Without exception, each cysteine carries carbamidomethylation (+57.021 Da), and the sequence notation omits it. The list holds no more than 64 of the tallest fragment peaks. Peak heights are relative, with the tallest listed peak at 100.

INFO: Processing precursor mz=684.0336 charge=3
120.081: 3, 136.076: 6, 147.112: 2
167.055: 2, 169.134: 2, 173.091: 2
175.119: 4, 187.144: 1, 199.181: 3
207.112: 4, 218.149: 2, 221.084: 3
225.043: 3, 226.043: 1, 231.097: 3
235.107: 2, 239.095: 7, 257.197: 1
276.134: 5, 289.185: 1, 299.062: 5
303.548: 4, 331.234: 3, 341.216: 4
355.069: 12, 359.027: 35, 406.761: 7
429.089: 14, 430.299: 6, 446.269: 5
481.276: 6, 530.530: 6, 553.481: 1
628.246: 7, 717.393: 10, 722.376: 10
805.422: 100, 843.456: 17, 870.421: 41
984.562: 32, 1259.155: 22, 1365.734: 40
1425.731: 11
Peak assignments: y1 +K at 147.11, y2 +A at 218.15, y3 +L at 331.23, y4 +V at 430.30, y8^2+ at 406.76, y10 +DG at 984.56, b2 +AY at 235.11, a2 at 207.11, immonium Y at 136.08
Putative peptide: AYTGPVAAATYDGPTALVLAK, 90%
Mods: none; Formula: C94H148N22O29; Precursor error: +0.3 ppm; Matched intensity: 14%; Protein: Tim44-like domain-containing protein (CHLRE_16g660800v5, A0A2K3CTI6); Organism: Chlamydomonas reinhardtii; Stretches of unproven order: A1-Y2, T3-Y11, D12-G13, P14-L17

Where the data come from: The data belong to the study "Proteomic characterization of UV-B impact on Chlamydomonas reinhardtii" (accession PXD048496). Sample species: Chlamydomonas reinhardtii. Conditions of this sample: material: cells, membrane-enriched pellet; treatment: control (UV-B blocked); time: 16 h; medium: High Salt Medium. Proteins were cut into peptides with trypsin. For these measurements the instrument was Q Exactive HF.